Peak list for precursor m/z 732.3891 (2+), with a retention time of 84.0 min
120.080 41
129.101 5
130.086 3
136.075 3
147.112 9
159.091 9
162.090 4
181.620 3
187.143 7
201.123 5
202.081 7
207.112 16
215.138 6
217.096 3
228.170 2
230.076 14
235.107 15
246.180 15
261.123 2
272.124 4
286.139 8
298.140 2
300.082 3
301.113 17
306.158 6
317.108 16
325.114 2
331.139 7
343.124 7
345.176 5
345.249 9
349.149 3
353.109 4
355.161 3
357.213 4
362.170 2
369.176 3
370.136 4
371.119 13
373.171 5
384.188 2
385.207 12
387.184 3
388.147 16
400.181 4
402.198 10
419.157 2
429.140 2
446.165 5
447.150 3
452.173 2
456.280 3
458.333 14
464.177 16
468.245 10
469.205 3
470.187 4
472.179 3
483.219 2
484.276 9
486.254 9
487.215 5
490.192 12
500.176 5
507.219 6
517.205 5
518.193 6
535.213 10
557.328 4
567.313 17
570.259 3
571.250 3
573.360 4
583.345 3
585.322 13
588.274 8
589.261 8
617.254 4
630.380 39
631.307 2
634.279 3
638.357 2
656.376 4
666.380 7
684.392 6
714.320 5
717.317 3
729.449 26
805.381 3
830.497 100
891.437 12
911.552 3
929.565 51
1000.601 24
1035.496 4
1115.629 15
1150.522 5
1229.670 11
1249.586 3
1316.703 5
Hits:
- FSNDAVTVGDLVVK, probability 0.99
Modifications: none; Molecular formula: C65H106N16O22; Precursor mass error: -2.1 ppm; Matched intensity: 68%; Bonds covered: 13 of 13; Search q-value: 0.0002; Observed mass: 1462.764 Da; Specificity: one end was not made by the enzyme
Annotation:
y1: 147.11
y2: 246.18
y3: 345.25
y4: 458.33
y5: 573.36
y6: 630.38
y7: 729.45
y8: 830.50
y9: 929.57
y10: 1000.60
y11: 1115.63
y12: 1229.67
y13: 1316.70
b2: 235.11
b3: 349.15
b4: 464.18
b5: 535.21
b6: 634.28
y1-H2O: 129.10
y1-NH3: 130.09
y2-H2O: 228.17
y9-H2O: 911.55
y9-H2O++: 456.28
b2-H2O: 217.10
b3-H2O: 331.14
b4-H2O: 446.17
b4-NH3: 447.15
b5-H2O: 517.21
b6-NH3: 617.25
b7-H2O: 717.32
a2: 207.11
a5: 507.22
internal VT: 201.12
internal SN: 202.08
internal ND: 230.08
internal VGD: 272.12
internal DAV: 286.14
internal NDA: 301.11
internal SND: 317.11
internal VTVG: 357.21
internal TVGD: 373.17
internal VGDL: 385.21
internal DAVT: 387.18
internal SNDA: 388.15
internal NDAV: 400.18
imm. F: 120.08

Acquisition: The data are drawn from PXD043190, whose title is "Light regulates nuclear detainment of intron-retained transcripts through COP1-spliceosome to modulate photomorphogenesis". Taxon: Arabidopsis thaliana. The sample: genotype: DCS2 overexpression (YFP tag); treatment: immunoprecipitation bait DCS2 (YFP tag). The protease here was trypsin. Instrument: Orbitrap Fusion, HCD.